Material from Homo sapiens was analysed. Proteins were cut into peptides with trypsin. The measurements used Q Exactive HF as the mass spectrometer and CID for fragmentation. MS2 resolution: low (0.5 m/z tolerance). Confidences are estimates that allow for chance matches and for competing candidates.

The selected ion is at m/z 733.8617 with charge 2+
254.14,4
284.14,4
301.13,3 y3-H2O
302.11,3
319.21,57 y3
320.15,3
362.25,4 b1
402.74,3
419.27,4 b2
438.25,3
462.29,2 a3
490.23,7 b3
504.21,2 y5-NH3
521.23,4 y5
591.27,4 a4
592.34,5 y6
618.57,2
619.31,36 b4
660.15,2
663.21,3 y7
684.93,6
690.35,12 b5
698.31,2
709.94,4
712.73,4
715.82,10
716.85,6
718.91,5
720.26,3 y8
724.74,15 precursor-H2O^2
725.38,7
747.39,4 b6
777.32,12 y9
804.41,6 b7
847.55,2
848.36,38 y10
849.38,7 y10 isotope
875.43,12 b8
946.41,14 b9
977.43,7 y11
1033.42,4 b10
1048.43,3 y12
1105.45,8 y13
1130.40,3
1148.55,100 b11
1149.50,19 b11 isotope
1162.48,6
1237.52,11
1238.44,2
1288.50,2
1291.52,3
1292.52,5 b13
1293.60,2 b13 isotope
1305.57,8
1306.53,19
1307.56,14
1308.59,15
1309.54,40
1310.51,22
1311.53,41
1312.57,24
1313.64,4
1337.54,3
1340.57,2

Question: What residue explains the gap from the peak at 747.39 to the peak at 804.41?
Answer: A difference of 57.02 is observed; it matches glycine (G), residue mass 57.02.

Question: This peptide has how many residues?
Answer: It has 14 residues.

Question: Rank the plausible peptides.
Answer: [+304.2071]-GGAEAGGAASDGSR (99%)

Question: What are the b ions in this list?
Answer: b1, b2, b3, b4, b5, b6, b7, b8, b9, b10, b11 and b13.